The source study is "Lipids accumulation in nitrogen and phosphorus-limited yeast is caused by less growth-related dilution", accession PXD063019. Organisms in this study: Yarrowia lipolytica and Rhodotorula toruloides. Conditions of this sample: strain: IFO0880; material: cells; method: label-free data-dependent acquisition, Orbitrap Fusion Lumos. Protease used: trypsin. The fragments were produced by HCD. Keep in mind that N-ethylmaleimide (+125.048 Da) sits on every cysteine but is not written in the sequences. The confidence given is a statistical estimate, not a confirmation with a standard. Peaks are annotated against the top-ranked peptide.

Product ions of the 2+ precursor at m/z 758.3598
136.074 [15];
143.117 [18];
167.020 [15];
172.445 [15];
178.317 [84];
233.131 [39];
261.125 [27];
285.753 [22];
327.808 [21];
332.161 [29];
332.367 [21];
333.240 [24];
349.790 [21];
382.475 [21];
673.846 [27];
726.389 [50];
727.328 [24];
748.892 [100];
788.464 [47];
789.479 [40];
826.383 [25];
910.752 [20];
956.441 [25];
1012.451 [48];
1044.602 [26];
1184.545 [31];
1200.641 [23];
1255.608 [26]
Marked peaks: 956.441 [y8], 1184.545 [y10], 1255.608 [y11], 261.125 [b2], 332.161 [b3], 233.131 [a2], 136.074 [immonium Y]
Best hit: M[+15.9949]LAEVQANFDAYK
Confidence in the match: 0.90
Other candidates: none
Modified residues: oxidation on M1
Chemical formula: C67H102N16O22S
Intensity explained: 22%
Cleavages seen: 3 of 12
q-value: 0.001
Neutral mass: 1514.705 Da
Order not fixed by the main ion series: M1-L2, E4-V5, Q6-K13